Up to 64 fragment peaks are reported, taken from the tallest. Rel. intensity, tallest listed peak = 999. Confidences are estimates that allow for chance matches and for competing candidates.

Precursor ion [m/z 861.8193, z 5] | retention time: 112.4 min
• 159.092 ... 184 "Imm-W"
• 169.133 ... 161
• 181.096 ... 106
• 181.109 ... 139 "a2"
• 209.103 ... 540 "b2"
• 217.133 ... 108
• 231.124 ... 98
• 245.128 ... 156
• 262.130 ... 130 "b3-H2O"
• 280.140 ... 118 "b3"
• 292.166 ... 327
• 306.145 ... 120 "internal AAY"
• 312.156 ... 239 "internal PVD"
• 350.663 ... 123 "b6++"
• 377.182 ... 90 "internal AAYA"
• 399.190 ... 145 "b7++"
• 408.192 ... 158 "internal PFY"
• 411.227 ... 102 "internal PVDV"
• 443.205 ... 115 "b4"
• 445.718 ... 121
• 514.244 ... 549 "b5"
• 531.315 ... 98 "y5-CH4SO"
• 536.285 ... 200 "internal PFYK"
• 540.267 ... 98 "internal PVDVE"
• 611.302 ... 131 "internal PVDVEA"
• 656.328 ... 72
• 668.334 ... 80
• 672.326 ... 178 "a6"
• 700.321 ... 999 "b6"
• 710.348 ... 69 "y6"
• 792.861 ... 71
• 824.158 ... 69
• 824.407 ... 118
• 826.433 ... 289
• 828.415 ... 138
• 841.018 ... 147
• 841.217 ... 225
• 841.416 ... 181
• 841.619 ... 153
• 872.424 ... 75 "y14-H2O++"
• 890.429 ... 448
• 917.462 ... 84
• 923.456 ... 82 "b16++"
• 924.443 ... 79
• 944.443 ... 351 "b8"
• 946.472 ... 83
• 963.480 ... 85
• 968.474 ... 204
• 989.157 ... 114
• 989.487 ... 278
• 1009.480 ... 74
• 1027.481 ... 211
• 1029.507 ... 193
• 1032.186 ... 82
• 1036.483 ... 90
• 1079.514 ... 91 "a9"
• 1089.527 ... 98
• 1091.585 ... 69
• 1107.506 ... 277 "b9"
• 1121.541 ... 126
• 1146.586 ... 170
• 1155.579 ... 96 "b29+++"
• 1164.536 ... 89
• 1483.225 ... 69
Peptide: HAAYAWPFYKPVDVEALGLHDYC[Carbamidomethyl]DIIKH[Carbamidomethyl]PMDM[Oxidation]STIK (very low, 5%); or HAAYAWPFYKPVDVEALGLHDYC[Carbamidomethyl]DIIK[Carbamidomethyl]HPMDM[Oxidation]STIK (very low, 5%); or HAAYAWPFYKPVDVEALGLH[Carbamidomethyl]DYC[Carbamidomethyl]DIIKHPMDM[Oxidation]STIK (very low, 5%); or HAAYAWPFYKPVDVEALGLHD[Carbamidomethyl]YC[Carbamidomethyl]DIIKHPMDM[Oxidation]STIK (very low, 5%)
Observed mass: 4304.060 Da

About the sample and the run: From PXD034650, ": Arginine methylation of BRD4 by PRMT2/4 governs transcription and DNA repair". The analysed material came from Homo sapiens. Conditions of this sample: strain: HEK293T; material: Myc-BRD4 immunoprecipitate gel band; genotype: overexpression of Myc-BRD4. Proteins were digested with trypsin. Mass spectrometer: Orbitrap Fusion Lumos. Fragmentation method: HCD.